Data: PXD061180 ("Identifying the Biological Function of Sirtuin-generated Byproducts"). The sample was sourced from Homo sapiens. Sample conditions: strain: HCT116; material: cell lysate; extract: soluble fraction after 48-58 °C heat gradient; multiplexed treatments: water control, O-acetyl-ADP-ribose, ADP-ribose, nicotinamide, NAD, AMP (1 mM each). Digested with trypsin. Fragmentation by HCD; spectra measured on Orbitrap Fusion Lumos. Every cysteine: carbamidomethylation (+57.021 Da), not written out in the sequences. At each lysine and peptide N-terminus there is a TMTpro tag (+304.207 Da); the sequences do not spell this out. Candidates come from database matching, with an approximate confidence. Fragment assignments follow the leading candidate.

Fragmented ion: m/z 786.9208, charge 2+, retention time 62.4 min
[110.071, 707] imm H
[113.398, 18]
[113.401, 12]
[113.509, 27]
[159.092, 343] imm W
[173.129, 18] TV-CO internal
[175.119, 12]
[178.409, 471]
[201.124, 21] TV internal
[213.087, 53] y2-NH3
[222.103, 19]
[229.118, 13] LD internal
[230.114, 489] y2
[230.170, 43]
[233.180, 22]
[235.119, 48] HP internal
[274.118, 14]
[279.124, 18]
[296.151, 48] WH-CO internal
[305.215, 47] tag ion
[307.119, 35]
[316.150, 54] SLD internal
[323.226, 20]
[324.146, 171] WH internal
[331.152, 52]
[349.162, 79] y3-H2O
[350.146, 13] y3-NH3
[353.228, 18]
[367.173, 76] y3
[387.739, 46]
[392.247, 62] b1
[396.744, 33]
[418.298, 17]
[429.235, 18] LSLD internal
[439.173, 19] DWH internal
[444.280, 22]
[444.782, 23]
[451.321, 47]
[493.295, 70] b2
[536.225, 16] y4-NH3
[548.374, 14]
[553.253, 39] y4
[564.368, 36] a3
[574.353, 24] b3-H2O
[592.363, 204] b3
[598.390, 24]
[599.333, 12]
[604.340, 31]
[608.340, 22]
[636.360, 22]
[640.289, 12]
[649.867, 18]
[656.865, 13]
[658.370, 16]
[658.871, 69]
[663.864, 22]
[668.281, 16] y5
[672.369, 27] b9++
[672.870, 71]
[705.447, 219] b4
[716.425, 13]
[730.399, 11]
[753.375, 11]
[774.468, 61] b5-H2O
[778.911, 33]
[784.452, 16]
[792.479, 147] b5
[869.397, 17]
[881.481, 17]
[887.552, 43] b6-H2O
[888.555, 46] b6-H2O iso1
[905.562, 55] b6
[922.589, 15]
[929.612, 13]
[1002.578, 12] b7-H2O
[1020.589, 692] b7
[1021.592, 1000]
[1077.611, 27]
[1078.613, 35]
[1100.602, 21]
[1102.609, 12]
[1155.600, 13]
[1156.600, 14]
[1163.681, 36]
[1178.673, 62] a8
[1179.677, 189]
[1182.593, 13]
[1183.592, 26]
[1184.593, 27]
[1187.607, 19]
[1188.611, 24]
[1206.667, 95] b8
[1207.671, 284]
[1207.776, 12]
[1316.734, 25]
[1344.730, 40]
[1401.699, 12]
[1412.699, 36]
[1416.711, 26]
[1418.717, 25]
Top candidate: STVLSLDWHPN (confidence 0.99)
Modifications: only the fixed ones; Monoisotopic mass: 1571.8268 Da; Intensity explained: 55%; Cleavages seen: 9 of 10; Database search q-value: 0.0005; Cleavage: one end was not made by the enzyme; Residues whose order the peaks leave open: P10-N11